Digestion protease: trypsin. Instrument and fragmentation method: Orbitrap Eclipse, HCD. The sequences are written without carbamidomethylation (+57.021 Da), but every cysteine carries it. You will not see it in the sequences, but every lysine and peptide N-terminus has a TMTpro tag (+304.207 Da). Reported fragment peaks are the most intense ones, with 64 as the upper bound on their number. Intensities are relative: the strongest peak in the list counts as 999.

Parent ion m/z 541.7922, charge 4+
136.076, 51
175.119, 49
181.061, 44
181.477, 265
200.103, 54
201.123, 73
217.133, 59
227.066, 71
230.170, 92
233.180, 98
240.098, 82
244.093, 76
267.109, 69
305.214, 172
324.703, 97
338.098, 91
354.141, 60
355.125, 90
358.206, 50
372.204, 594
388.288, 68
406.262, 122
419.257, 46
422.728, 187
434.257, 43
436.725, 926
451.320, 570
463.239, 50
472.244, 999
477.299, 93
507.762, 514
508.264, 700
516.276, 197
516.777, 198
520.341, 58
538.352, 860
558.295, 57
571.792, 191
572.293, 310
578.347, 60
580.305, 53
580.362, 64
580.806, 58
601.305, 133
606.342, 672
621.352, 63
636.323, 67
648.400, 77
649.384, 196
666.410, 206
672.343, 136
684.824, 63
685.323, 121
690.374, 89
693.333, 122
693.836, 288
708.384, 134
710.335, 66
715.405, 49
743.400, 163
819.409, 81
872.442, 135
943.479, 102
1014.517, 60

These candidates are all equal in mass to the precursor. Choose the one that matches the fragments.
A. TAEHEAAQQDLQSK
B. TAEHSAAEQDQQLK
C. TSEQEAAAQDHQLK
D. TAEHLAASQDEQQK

Selected: A, TAEHEAAQQDLQSK. b and y ion matches: 16 for A, 6 for B, 3 for C and 6 for D.

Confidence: 99%
Interpreted peaks: b6++ = 472.244 | b5++ = 436.725 | y2+ = 538.352 | b3+ = 606.342 | b4++ = 372.204 | y1+ = 451.320 | b7++ = 507.762 | y3+ = 666.410 | y3-NH3+ = 649.384 | b8++ = 571.792 | tag ion = 305.214 | b4+ = 743.400 | b5+ = 872.442 | b1+ = 406.262 | b10++ = 693.333 | b6+ = 943.479 | y3-H2O++ = 324.703 | b2+ = 477.299 | y3-H2O+ = 648.400 | int. QD = 244.093 | int. EH = 267.109 | b10-NH3++ = 684.824 | b7+ = 1014.517 | a3+ = 578.347 | y2-H2O+ = 520.341 | int. AQ = 200.103 | b6-H2O++ = 463.239 | a4+ = 715.405